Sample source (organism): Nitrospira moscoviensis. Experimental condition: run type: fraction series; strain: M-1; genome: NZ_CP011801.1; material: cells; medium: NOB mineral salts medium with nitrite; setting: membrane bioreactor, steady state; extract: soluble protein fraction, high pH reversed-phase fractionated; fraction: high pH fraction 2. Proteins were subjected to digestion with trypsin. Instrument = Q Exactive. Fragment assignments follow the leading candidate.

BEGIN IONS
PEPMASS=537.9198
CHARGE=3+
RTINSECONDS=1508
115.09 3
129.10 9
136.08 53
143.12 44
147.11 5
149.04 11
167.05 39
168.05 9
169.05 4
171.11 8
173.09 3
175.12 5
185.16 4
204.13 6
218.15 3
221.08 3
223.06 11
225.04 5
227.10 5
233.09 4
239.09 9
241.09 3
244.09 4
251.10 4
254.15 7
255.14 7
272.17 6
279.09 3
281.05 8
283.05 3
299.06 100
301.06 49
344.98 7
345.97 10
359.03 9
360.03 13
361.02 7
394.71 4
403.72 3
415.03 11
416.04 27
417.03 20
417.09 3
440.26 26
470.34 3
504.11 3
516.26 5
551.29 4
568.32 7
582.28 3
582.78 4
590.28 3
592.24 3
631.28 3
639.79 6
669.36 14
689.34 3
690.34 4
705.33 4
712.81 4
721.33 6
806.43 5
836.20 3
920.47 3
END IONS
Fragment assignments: 175.12 [y1], 272.17 [y2], 440.26 [y4], 568.32 [y5], 669.36 [y6], 806.43 [y7], 403.72 [y7 2+], 920.47 [y8], 582.28 [y10 2+], 639.79 [y11 2+], 721.33 [y12 2+], 171.11 [b2], 255.14 [y2-NH3], 551.29 [y5-NH3], 394.71 [y7-H2O 2+], 516.26 [y9-NH3 2+], 631.28 [y11-NH3 2+], 712.81 [y12-NH3 2+], 143.12 [a2], 136.08 [immonium Y], 582.78 [y10 2+ isotope]
Best candidate: GLYDDQNHTQPAPR, high
Mods: none | Chemical formula: C68H102N22O24 | Calculated monoisotopic mass: 1610.7437 Da | Mass error: -3.8 ppm | Bonds covered: 10 of 13 | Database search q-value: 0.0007 | Source protein: Uncharacterized protein (NITMOv2_3356, A0A0K2GFL3) | Location: 212-225 | Measured neutral mass: 1610.738 Da | Residues the ladder does not order: G1-L2, D5-Q6, P11-A12